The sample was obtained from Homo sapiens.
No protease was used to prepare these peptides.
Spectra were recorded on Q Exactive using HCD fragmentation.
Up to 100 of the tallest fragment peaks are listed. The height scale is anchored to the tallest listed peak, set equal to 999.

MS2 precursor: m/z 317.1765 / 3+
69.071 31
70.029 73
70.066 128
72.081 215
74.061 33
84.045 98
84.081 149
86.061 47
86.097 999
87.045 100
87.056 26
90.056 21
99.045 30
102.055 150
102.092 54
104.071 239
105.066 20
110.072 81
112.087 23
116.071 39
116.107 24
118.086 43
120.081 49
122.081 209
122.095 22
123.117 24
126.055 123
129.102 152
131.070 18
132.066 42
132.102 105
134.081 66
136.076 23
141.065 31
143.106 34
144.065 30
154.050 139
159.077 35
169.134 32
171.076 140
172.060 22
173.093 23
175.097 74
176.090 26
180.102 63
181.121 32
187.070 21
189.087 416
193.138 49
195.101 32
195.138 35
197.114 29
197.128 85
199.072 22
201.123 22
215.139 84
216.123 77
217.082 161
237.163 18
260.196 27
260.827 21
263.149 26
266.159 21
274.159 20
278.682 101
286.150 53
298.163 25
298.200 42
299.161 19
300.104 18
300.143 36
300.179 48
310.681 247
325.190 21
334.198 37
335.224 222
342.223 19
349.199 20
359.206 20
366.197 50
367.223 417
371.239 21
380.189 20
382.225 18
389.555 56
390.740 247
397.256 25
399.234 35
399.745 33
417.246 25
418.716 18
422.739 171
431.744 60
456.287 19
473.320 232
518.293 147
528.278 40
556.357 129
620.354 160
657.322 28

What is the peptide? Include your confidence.
SELM[+15.9949]GRKL, probability 99%

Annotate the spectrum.
84.045 -> E-H2O immonium, 84.081 -> K-NH3 immonium, 86.097 -> L/I immonium, 102.055 -> E immonium, 112.087 -> R-NH3 immonium, 132.102 -> y1, 189.087 -> a2, 199.072 -> b2-H2O, 217.082 -> b2, 237.163 -> y4++, 260.196 -> y2, 278.682 -> y5-CH4SO++, 310.681 -> y5++, 335.224 -> y6-CH4SO++, 342.223 -> int. GRK, 367.223 -> y6++, 399.745 -> y7-CH4SO++, 422.739 -> y7-H2O++, 431.744 -> y7++, 473.320 -> y4, 556.357 -> y5-CH4SO, 620.354 -> y5

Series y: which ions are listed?
y1, y2, y4, y5, y6 and y7.

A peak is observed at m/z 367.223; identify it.
The ion y6++ accounts for m/z 367.223: the last 6 residues (LMGRKL), charge 2+.

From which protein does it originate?
RNA-binding protein 34 (RBM34, P42696), residues 350 to 357.

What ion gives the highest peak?
m/z 86.097 corresponds to L/I immonium, i.e. the immonium ion of leucine or isoleucine.